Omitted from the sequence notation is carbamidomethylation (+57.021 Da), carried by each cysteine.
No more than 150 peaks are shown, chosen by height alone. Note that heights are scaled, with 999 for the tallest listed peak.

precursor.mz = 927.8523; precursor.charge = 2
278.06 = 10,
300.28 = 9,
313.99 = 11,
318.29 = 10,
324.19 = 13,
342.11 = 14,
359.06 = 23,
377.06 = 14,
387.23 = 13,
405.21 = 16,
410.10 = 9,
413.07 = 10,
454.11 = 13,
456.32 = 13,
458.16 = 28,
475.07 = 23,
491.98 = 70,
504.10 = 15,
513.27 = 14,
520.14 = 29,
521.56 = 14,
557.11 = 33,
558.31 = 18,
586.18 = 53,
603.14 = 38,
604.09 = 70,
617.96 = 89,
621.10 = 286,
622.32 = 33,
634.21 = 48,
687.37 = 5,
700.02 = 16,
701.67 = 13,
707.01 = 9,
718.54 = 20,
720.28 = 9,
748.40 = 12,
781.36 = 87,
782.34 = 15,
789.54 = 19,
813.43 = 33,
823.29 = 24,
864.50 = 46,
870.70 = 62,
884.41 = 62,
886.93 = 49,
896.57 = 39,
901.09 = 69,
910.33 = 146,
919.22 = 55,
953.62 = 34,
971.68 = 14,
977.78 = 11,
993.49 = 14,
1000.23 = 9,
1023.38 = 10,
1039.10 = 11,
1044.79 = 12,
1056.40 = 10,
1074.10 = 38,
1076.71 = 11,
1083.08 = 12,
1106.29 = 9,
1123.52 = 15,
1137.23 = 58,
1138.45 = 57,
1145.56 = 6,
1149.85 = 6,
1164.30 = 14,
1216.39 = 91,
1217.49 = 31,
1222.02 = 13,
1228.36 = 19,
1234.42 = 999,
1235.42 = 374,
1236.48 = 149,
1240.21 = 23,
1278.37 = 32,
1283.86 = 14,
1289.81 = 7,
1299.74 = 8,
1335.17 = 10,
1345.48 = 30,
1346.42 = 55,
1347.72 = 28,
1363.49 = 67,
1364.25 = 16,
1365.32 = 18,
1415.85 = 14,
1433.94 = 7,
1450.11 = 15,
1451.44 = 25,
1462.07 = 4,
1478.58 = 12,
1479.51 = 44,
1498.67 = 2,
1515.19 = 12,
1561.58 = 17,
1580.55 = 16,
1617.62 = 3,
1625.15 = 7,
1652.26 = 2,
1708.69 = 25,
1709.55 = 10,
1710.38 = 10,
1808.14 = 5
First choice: NDM(ox)DEPPSGDFGGDEEK
Estimated confidence: 0.99
Monoisotopic mass: 1853.6898 Da; Error: +0.2 ppm; Intensity explained: 62%; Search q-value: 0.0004; From protein: Chromodomain-helicase-DNA-binding protein 4 (CHD4, Q14839)
Marked peaks:
| m/z | ion |
|---|---|
| 359.06 | b3-H2O |
| 475.07 | b4-NH3 |
| 491.98 | b4 |
| 520.14 | y4 |
| 603.14 | b5-H2O |
| 604.09 | b5-NH3 |
| 617.96 | y12^2 |
| 621.10 | b5 |
| 634.21 | y6 |
| 781.36 | y7 |
| 782.34 | y7 iso1 |
| 813.43 | y15^2 |
| 870.70 | y16^2 |
| 884.41 | b8-H2O |
| 1074.10 | b10 |
| 1137.23 | y11 |
| 1216.39 | y12-H2O |
| 1234.42 | y12 |
| 1235.42 | y12 iso1 |
| 1278.37 | b12 |
| 1345.48 | y13-H2O |
| 1346.42 | y13-NH3 |
| 1363.49 | y13 |
| 1708.69 | b16 |
| 1709.55 | b16 iso1 |

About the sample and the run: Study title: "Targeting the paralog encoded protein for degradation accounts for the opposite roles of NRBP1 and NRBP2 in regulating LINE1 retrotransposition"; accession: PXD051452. Origin (species): Homo sapiens. Proteolysis: trypsin. Fragment tolerance: 0.5 m/z.